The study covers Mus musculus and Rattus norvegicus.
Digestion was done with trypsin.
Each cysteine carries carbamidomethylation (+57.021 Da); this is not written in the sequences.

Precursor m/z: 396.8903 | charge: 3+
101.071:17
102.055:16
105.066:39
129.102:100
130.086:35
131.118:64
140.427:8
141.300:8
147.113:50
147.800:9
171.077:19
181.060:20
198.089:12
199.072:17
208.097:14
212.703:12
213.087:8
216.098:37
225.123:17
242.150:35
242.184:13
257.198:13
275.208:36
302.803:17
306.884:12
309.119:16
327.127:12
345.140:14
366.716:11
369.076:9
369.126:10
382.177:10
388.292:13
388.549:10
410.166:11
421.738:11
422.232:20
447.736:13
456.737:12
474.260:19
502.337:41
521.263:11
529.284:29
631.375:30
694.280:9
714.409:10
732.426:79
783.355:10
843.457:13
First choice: LQSQTENLKK - high, 99%
Chemical formula: C50H89N15O18
Theoretical neutral mass: 1187.6510 Da
Precursor error: -1.6 ppm
Matched intensity: 64%
Cleavages seen: 7 of 9
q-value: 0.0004
Neutral mass: 1187.649 Da
Matched peaks: 101.071: immonium Q, 102.055: immonium E, 129.102: y1-H2O, 130.086: y1-NH3, 147.113: y1, 198.089: internal-QS-H2O, 216.098: internal-QS, 225.123: b2-NH3, 242.150: b2, 242.184: internal-LK, 257.198: y2-H2O, 275.208: y2, 345.140: internal-TEN, 366.716: y6^2, 388.292: y3, 421.738: y7-H2O^2, 422.232: y7-NH3^2, 474.260: y8^2, 502.337: y4, 529.284: y9-H2O^2, 631.375: y5, 714.409: y6-H2O, 732.426: y6, 843.457: y7-NH3